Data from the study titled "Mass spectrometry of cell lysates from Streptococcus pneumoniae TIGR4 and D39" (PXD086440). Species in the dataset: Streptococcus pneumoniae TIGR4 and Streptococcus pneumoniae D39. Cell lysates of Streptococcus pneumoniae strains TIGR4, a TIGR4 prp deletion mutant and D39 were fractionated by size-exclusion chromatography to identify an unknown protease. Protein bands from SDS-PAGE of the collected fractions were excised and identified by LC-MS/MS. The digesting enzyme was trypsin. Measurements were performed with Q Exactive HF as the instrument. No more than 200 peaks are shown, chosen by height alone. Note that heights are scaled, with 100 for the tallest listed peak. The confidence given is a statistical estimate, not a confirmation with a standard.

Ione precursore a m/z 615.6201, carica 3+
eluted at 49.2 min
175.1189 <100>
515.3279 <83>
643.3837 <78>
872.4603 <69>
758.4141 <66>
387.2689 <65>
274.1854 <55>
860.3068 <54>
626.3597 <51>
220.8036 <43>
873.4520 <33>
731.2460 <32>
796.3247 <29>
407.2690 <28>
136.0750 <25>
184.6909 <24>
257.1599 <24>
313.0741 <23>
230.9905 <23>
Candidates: {"STEHM[+15.9949]EELNDQQIVR": "very high"}
Mods: oxidation on M5; Monoisotopic mass: 1843.8370 Da; Mass error: +0.8 ppm; Matched intensity: 71%; Cleavages seen: 8 of 14; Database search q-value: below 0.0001; Order not fixed by the main ion series: S1-E7
What each peak is: y(1)+ (175.1189) | y(2)+ (274.1854) | y(3)+ (387.2689) | y(4)+ (515.3279) | y(5)+ (643.3837) | y(6)+ (758.4141) | y(7)+ (872.4603) | b(7)+ (860.3068) | y(2)-NH3+ (257.1599) | y(5)-NH3+ (626.3597)